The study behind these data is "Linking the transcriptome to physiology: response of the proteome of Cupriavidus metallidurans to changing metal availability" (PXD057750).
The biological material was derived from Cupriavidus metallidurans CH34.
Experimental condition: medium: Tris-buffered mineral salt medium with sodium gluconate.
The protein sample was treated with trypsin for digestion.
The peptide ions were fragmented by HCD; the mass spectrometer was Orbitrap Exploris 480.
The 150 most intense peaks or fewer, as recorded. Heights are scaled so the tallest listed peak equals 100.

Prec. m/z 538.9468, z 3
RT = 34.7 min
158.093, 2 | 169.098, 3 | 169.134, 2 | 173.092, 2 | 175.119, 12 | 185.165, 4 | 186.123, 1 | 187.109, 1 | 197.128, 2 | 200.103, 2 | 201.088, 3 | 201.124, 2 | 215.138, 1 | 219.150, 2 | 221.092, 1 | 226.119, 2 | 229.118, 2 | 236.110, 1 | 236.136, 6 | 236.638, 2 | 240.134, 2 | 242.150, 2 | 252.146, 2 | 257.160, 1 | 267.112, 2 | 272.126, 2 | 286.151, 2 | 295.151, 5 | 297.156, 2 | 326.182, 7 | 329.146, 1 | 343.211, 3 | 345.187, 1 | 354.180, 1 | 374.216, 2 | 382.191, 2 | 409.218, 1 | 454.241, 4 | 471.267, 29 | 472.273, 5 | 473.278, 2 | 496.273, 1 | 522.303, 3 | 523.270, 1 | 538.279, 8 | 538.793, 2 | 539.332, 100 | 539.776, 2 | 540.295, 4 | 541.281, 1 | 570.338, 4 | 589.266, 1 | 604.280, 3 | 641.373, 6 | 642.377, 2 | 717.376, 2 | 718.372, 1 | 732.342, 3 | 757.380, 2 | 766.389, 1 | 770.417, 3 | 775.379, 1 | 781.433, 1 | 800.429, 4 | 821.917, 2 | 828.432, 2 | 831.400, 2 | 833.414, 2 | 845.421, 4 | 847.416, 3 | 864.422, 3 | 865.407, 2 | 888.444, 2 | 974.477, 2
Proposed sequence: [+57.0215]-AKM[+15.9949]AELGAEAVPAQR 40% / AK[+57.0215]M[+15.9949]AELGAEAVPAQR 35%
The site of the modification is ambiguous.
Precursor neutral mass: 1613.819 Da
Interpreted peaks (top candidate): y1-NH3 (158.093); int PA (169.098); int VP-CO (169.134); int AE-CO (173.092); y1 (175.119); int VP (197.128); int AQ (200.103); int AE (201.088); b4-H2O^2 (229.118); y4^2 (236.136); y4^2+i (236.638); b2-NH3 (240.134); int LGA (242.150); b2 (257.160); int AEA (272.126); y2-NH3 (286.151); int PAQ (297.156); int GAEA (329.146); y3 (374.216); y4-NH3 (454.241); y4 (471.267); y4+i (472.273); y4+2i (473.278); y5 (570.338); b5 (604.280); y6 (641.373); y6+i (642.377); y7 (770.417); b8 (845.421); b9 (974.477)